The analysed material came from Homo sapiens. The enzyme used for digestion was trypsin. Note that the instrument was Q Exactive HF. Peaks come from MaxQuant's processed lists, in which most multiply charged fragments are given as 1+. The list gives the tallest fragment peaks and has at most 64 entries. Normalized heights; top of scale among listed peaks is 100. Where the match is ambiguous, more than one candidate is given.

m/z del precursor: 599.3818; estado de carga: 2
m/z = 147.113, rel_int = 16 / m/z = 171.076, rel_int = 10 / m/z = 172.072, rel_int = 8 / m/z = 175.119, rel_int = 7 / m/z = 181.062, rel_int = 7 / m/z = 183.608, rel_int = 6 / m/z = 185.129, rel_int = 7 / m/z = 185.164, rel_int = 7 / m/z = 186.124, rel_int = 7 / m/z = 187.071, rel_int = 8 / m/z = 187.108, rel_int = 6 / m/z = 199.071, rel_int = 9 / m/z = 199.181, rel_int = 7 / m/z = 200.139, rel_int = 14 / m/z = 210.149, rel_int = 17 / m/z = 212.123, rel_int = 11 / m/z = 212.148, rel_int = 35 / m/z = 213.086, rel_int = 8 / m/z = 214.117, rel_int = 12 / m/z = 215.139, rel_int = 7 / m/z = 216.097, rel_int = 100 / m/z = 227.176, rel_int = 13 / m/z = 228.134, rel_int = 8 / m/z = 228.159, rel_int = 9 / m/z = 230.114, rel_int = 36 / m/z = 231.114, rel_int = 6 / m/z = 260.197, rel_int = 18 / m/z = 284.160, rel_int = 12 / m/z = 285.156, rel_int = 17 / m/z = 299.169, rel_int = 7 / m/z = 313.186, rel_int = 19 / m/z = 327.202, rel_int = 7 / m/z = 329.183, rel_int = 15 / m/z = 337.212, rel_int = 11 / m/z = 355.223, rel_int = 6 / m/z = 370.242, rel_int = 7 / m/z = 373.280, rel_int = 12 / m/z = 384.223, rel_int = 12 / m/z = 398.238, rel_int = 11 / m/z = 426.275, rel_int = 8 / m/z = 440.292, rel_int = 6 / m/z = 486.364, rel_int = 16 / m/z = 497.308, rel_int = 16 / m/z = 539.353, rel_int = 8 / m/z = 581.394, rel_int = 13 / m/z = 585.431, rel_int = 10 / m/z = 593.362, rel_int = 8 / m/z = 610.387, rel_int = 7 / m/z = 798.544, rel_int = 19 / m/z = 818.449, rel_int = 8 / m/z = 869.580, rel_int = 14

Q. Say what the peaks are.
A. y1 147.113; y2 260.197; y3 373.280; y4 486.364; y5 585.431; y7 798.544; y8 869.580; b2 216.097; b3 329.183; b2-17 199.071; internal ANV 285.156; internal NLA 299.169; internal NVV 313.186; internal ANVV 384.223; internal LANV 398.238

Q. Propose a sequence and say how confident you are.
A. TNLANVVLLLK, 0.99